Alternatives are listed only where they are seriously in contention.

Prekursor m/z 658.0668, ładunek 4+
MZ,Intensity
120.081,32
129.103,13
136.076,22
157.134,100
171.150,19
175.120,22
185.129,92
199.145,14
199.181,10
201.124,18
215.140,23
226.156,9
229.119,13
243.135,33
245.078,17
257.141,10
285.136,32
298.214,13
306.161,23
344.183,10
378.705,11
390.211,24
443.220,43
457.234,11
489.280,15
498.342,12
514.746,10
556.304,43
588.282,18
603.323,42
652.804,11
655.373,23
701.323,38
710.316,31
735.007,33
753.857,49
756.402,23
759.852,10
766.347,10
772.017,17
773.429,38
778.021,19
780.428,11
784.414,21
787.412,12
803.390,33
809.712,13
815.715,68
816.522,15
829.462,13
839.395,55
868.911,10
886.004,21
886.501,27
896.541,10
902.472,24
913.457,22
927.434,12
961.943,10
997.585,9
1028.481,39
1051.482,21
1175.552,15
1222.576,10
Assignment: IALETPKENDVDEFDEEVLHMR
Estimated confidence: secure, 99%
Other contenders: none in contention
Modified residues: none | Elemental formula: C113H177N29O41S | Mass error: +0.1 ppm | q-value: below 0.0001
Peaks accounted for: {"y1": 175.120, "y2": 306.161, "y3": 443.220, "y4": 556.304, "y5": 655.373, "y6": 784.414, "y7": 913.457, "y7++": 457.234, "y8": 1028.481, "y8++": 514.746, "y9": 1175.552, "y9++": 588.282, "y10++": 652.804, "y11++": 710.316, "y12++": 759.852, "y17++": 1051.482, "y17+++": 701.323, "y18+++": 735.007, "y19+++": 778.021, "y20+++": 815.715, "y21+++": 839.395, "b2": 185.129, "b3": 298.214, "a2": 157.134, "EV-CO internal": 201.124, "LE-CO internal": 215.140, "PK internal": 226.156, "EV internal": 229.119, "LE internal": 243.135, "DE internal": 245.078, "LET internal": 344.183, "imm(F)": 120.081}

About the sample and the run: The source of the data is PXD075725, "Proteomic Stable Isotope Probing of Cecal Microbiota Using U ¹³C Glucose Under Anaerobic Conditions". The sample: organism: mouse cecal microbiota; treatment: 100% U-13C glucose labelling; medium: deoxygenated M9 medium with 0.3 g/L sodium thioglycolate; setting: anaerobic incubation. The digesting enzyme was trypsin. Instrument: Orbitrap Fusion Lumos; fragmentation: HCD.